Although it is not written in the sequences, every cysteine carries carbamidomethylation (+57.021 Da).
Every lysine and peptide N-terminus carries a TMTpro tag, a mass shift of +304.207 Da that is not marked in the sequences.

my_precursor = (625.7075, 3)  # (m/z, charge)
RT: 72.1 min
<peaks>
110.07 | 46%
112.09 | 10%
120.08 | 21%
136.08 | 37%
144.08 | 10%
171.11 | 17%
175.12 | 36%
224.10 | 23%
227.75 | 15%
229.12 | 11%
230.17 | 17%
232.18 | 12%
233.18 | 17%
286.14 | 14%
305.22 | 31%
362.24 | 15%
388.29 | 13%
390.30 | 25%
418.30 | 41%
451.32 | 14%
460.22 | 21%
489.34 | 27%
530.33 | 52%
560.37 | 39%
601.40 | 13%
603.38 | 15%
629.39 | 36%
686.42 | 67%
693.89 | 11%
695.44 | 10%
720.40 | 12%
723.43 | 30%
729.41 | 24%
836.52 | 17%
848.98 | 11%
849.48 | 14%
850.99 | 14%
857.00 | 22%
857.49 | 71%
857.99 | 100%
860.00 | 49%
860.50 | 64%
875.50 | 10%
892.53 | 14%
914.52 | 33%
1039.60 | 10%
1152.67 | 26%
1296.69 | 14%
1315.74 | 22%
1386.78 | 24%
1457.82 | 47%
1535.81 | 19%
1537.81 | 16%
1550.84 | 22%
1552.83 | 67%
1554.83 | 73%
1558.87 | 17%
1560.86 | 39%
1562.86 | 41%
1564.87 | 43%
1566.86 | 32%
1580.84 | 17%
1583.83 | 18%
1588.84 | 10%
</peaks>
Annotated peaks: {"175.12": "y1", "460.22": "y4", "892.53": "y5", "1039.60": "y6", "1152.67": "y7", "1315.74": "y8", "1386.78": "y9", "693.89": "y9++", "1457.82": "y10", "729.41": "y10++", "418.30": "b1", "489.34": "b2", "560.37": "b3", "723.43": "b4", "836.52": "b5", "875.50": "y5-NH3", "390.30": "a1", "695.44": "a4", "112.09": "imm R-NH3", "120.08": "imm F", "136.08": "imm Y", "305.22": "tag ion"}
Likeliest peptide: IAAYLFKGNNR
Reliability: 0.99
Mods: only the fixed ones
Calculated monoisotopic mass: 1874.1023 Da
Bond coverage: 8 of 10
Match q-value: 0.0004
From protein: Clathrin heavy chain 1 (CLTC, Q00610)
Measured neutral mass: 1874.101 Da
Stretches of unproven order: G8-N10

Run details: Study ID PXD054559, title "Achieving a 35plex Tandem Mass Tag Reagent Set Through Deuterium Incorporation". This sample is of Homo sapiens origin. Sample details: material: cells. Digestion of the proteins employed trypsin. Acquired with HCD fragmentation.